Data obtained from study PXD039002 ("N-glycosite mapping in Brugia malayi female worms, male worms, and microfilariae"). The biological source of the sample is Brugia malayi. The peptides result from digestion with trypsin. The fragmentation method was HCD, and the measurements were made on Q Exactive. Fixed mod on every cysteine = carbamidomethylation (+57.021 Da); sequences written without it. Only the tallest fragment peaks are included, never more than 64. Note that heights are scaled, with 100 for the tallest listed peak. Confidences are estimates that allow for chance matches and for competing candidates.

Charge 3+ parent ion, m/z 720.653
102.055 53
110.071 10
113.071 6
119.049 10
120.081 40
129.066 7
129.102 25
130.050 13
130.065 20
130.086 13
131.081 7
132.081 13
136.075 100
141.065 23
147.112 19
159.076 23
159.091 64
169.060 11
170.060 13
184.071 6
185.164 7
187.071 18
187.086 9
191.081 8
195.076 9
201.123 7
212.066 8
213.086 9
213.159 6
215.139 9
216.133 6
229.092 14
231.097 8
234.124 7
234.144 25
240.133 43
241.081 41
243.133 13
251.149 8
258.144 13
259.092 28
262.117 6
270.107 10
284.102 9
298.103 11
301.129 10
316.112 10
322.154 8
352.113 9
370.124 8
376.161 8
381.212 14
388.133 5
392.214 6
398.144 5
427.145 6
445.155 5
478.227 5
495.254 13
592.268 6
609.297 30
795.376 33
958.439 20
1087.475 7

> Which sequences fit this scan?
{"GTVLEGEEEEEYWNNFSK": "99%"}

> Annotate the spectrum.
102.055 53 Imm-E
110.071 10 unknown
113.071 6 unknown
119.049 10 unknown
120.081 40 Imm-F
129.066 7 unknown
129.102 25 y1-H2O
130.050 13 unknown
130.065 20 unknown
130.086 13 y1-NH3
131.081 7 a2
132.081 13 unknown
136.075 100 Imm-Y
141.065 23 b2-H2O
147.112 19 y1
159.076 23 b2
159.091 64 Imm-W
169.060 11 internal-EG-H2O
170.060 13 unknown
184.071 6 unknown
185.164 7 internal-VL-CO
187.071 18 internal-EG
187.086 9 unknown
191.081 8 unknown
195.076 9 unknown
201.123 7 internal-TV
212.066 8 unknown
213.086 9 unknown
213.159 6 internal-VL
215.139 9 internal-LE-CO
216.133 6 y2-H2O
229.092 14 internal-NN
231.097 8 internal-EE-CO
234.124 7 internal-NF-CO
234.144 25 y2
240.133 43 b3-H2O
241.081 41 internal-EE-H2O
243.133 13 internal-LE
251.149 8 unknown
258.144 13 b3
259.092 28 internal-EE
262.117 6 internal-NF
270.107 10 unknown
284.102 9 unknown
298.103 11 internal-EGE-H2O
301.129 10 internal-WN
316.112 10 internal-EGE
322.154 8 unknown
352.113 9 unknown
370.124 8 internal-EEE-H2O
376.161 8 internal-NNF
381.212 14 y3
388.133 5 internal-EEE
392.214 6 unknown
398.144 5 unknown
427.145 6 unknown
445.155 5 internal-EGEE
478.227 5 y4-NH3
495.254 13 y4
592.268 6 y5-NH3
609.297 30 y5
795.376 33 y6
958.439 20 y7
1087.475 7 y8

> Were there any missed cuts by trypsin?
No missed sites.

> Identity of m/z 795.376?
The ion y6 accounts for m/z 795.376: the last 6 residues (WNNFSK), charge 1+.